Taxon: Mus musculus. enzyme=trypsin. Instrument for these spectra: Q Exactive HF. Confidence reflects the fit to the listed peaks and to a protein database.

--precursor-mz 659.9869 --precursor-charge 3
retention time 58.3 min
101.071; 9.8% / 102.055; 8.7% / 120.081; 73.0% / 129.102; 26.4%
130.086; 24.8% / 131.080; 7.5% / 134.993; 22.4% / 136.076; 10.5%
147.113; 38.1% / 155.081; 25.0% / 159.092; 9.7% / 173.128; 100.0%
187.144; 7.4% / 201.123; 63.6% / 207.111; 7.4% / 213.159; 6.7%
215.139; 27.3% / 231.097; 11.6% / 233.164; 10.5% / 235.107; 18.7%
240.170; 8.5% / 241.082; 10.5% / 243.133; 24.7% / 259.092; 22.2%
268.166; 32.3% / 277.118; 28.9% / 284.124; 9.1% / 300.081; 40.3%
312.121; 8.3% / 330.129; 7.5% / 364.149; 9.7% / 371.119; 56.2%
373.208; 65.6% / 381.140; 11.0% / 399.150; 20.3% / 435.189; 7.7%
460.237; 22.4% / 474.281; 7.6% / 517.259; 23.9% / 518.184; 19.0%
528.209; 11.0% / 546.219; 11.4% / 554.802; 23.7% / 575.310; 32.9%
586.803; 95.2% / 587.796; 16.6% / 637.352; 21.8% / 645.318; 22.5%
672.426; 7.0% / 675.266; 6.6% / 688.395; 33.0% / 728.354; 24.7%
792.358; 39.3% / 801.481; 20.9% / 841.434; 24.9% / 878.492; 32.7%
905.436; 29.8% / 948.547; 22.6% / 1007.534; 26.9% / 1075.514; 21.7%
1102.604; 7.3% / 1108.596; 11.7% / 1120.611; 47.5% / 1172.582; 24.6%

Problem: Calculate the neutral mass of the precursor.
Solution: It is 1976.939 Da, since (m/z − 1.00728) × 3 gives that value.

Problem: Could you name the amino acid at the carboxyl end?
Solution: Lysine [K].

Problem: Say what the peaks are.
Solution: immonium Q = 101.07; a1 = 102.06; immonium F = 120.08; y1-H2O = 129.10; y1-NH3 = 130.09; y1 = 147.11; a2 = 231.10; b2-H2O = 241.08; b2 = 259.09; internal-LPG = 268.17; b3-H2O = 312.12; b3 = 330.13; internal-SFE = 364.15; y3 = 373.21; b4-H2O = 399.15; internal-EASF = 435.19; y4 = 460.24; y5 = 517.26; b5-H2O = 546.22; y11-CH4SO++ = 554.80; y11++ = 586.80; y6 = 645.32; b6-H2O = 675.27; y7-CH4SO = 728.35; y7 = 792.36; y8-CH4SO = 841.43; y8 = 905.44; y11-CH4SO = 1108.60; y11 = 1172.58

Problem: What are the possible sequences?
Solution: EEASFELPGLLM(+15.99)QGSPEK [0.99]

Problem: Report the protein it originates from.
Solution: Rab11 family-interacting protein 2 (Rab11fip2, G3XA57), residues 62 to 79.